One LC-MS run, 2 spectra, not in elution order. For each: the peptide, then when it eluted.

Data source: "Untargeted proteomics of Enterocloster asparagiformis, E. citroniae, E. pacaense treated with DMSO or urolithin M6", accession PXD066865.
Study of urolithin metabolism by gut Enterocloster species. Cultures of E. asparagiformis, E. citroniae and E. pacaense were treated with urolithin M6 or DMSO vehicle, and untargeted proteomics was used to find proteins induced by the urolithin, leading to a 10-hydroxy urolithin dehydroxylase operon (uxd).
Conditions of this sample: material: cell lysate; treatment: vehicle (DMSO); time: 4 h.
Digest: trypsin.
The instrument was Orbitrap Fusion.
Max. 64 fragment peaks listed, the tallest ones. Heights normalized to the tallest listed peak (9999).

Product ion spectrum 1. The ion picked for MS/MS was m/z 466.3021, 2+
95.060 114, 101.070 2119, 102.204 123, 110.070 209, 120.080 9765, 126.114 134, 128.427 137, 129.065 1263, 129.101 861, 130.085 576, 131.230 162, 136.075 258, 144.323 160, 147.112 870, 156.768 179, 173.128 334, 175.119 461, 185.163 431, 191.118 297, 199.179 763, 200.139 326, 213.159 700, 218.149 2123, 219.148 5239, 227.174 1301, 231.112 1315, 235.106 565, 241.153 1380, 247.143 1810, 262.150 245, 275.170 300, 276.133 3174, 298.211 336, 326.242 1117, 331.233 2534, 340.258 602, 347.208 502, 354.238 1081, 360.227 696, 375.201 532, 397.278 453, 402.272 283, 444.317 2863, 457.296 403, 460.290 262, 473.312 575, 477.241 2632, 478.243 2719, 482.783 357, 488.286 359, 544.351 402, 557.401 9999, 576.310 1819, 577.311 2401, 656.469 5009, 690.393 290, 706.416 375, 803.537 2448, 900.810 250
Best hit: GAFVILLAK
Match probability: 99%
Peak labels: 147.11 [y1]; 218.15 [y2]; 331.23 [y3]; 444.32 [y4]; 557.40 [y5]; 656.47 [y6]; 803.54 [y7]; 402.27 [y7²⁺]; 129.07 [b2]; 276.13 [b3]; 375.20 [b4]; 488.29 [b5]; 129.10 [y1-H2O]; 130.09 [y1-NH3]; 200.14 [y2-H2O]; 101.07 [a2]; 347.21 [a4]; 460.29 [a5]; 457.30 [parent-H2O²⁺]; 185.16 [internal VI-CO]; 199.18 [internal IL-CO]; 213.16 [internal VI]; 219.15 [internal FV-CO]; 227.17 [internal IL]; 247.14 [internal FV]; 298.21 [internal LLA]; 326.24 [internal VIL]; 340.26 [internal ILL]; 360.23 [internal FVI]; 473.31 [internal FVIL]; 120.08 [Imm-F]
Elution time: 109.5 minutes

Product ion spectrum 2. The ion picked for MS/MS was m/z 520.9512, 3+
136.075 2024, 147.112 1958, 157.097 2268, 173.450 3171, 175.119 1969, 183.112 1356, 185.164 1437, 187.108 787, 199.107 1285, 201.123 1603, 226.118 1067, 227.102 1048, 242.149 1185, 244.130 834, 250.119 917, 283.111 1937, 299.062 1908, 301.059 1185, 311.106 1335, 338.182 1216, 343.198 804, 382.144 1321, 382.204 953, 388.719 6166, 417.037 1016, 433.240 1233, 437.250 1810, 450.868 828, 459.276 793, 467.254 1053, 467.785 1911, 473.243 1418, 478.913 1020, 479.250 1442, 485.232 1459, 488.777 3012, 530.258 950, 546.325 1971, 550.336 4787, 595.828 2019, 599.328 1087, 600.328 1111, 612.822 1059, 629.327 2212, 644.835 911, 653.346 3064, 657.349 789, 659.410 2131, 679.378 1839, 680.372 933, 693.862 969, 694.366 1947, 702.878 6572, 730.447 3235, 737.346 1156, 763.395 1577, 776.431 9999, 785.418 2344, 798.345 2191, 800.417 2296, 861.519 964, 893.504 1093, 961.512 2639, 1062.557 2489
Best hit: GVVDKTGQPELVYR
Match probability: 99%
Peak labels: 175.12 [y1]; 338.18 [y2]; 437.25 [y3]; 550.34 [y4]; 679.38 [y5]; 776.43 [y6]; 388.72 [y6²⁺]; 961.51 [y8]; 1062.56 [y9]; 595.83 [y10²⁺]; 653.35 [y11²⁺]; 702.88 [y12²⁺]; 157.10 [b2]; 600.33 [b6]; 657.35 [b7]; 785.42 [b8]; 693.86 [b13²⁺]; 644.84 [y11-NH3²⁺]; 694.37 [y12-NH3²⁺]; 199.11 [internal PE-CO]; 226.12 [internal QP]; 227.10 [internal PE]; 244.13 [internal DK]; 343.20 [internal VDK]; 136.08 [Imm-Y]
Looks chimeric with: M[Oxidation]YAIIATGGK, 2+, precursor 520.78. Ions: 147.11 [y1]; 311.11 [b2]; 382.14 [b3]; 433.24 [y5]; 546.33 [y6]; 659.41 [y7]; 730.45 [y8]; 893.50 [y9]
Elution time: 67.3 minutes